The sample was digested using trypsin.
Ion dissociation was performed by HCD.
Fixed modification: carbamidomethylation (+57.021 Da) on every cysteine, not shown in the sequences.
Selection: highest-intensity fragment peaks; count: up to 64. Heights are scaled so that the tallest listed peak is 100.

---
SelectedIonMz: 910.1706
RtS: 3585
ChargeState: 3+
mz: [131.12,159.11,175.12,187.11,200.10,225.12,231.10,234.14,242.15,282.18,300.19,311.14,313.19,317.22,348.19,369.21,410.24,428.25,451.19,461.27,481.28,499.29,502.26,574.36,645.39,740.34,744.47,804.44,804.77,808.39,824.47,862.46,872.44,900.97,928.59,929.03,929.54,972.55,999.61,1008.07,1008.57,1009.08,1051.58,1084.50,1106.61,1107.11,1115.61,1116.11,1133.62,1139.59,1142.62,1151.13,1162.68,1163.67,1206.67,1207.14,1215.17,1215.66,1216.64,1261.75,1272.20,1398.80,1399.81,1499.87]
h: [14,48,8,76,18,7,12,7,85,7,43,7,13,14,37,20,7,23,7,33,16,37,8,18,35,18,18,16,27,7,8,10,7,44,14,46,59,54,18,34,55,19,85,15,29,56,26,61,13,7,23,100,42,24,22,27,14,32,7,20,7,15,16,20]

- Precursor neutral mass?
  2727.490 Da, i.e. (m/z − 1.00728) × 3.

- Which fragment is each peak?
  a2: 159.11
b2: 187.11
int QA: 200.10
y2: 234.14
int LQ: 242.15
b3-H2O: 282.18
b3: 300.19
int LQA: 313.19
y3: 348.19
int ASPI: 369.21
b4-H2O: 410.24
b4: 428.25
y4: 461.27
b5-H2O: 481.28
b5: 499.29
y5: 574.36
y6: 645.39
y7: 744.47
b9: 872.44
b17++: 900.97
y9: 928.59
y17++: 929.03
y17++ M+1: 929.54
y18++: 972.55
y10: 999.61
y19++: 1008.07
y19++ M+1: 1008.57
y20++: 1051.58
y21-H2O++: 1106.61
y21-NH3++: 1107.11
y21++: 1115.61
y21++ M+1: 1116.11
y22-NH3++: 1142.62
y22++: 1151.13
y11: 1162.68
y23-NH3++: 1206.67
y23++: 1215.17
y12: 1261.75
y13: 1398.80
y13 M+1: 1399.81
y14: 1499.87

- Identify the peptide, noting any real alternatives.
  SVLQAQSASPIFTHVYAALVAIINSK, confident

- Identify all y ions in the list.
  y2, y3, y4, y5, y6, y7, y9, y10, y11, y12, y13, y14, y17, y18, y19, y20, y21, y22 and y23.

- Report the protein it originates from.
  Pre-mRNA-splicing factor CWC22 homolog (CWC22, Q9HCG8), residues 200 to 225.

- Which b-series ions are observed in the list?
  b2, b3, b4, b5, b9 and b17.

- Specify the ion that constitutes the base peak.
  The signal at m/z 1151.13 is annotated y22++: the last 22 residues (AQSASPIFTHVYAALVAIINSK), charge 2+.